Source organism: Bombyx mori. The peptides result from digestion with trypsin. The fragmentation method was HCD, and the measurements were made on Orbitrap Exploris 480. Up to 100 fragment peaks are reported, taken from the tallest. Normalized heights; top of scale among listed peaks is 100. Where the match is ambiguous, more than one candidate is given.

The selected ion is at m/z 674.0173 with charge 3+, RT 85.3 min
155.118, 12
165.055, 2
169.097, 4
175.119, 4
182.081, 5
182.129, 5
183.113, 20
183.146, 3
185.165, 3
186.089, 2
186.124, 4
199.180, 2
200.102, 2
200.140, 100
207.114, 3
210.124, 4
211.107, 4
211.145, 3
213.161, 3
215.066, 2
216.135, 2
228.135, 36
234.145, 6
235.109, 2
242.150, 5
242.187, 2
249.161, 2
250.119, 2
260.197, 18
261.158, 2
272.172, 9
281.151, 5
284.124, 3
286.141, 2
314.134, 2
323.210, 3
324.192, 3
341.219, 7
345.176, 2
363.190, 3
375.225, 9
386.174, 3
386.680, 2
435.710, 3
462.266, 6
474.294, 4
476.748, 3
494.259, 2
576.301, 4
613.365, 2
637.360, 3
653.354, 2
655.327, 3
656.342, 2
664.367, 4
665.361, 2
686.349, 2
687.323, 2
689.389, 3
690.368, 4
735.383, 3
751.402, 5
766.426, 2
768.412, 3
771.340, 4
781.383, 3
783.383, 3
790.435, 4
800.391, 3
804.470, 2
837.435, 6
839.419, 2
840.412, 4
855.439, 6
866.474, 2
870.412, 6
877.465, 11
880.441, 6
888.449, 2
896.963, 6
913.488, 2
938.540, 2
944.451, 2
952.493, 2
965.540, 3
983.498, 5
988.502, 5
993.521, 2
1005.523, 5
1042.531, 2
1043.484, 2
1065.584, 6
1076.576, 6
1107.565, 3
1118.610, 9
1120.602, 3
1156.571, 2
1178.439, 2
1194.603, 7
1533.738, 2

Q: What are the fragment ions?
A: y2 (260.197); y3 (375.225); y4 (474.294); y5 (637.360); y6 (751.402); y7 (880.441); y8 (993.521); y9 (1107.565); y10 (1194.603); y11^2+ (690.368); y13^2+ (783.383); y14^2+ (840.412); y15^2+ (896.963); b2 (228.135); b3 (341.219); b8 (913.488); y2-18 (242.187); y15-17^2+ (888.449); b2-18 (210.124); b2-17 (211.107); b3-18 (323.210); b3-17 (324.192); a2 (200.140); NA internal (186.089)

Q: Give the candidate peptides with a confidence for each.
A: NILNADK[Carbamidomethyl]SNLENYVDIK (prob. 0.90)

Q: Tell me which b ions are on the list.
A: b2, b3 and b8.